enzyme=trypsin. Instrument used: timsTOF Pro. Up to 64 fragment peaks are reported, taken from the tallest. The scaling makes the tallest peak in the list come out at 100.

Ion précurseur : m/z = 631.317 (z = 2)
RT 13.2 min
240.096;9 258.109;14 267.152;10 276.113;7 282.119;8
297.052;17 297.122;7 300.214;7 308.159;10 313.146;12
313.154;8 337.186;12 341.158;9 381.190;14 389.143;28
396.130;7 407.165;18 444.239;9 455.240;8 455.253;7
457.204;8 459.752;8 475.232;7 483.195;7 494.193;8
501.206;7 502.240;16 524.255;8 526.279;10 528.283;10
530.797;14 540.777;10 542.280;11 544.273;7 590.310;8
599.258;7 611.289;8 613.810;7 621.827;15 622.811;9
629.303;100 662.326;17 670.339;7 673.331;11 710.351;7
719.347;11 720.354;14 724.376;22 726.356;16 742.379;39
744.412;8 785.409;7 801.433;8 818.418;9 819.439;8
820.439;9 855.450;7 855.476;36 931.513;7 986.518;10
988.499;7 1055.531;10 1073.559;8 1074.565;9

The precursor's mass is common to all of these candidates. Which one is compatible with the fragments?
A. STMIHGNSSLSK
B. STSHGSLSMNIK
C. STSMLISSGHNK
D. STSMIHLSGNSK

Answer: C (STSMLISSGHNK). Per candidate, the matched b and y ions number 1 for A, 2 for B, 8 for C and 5 for D.

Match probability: 0.99
Fragment ions: b_3-H2O at 258.11, y_3-NH3 at 381.19, b_4-H2O at 389.14, b_4 at 407.17, y_4 at 455.24, b_5-H2O at 502.24, y_5-H2O at 524.26, y_10-H2O++ at 528.28, y_5 at 542.28, y_6-H2O at 611.29, p-NH3++ at 622.81, y_6 at 629.30, b_7 at 720.35, y_7-H2O at 724.38, y_7 at 742.38, y_8 at 855.48, y_9 at 986.52, y_10-H2O at 1055.53, y_10 at 1073.56, y_10 iso1 at 1074.57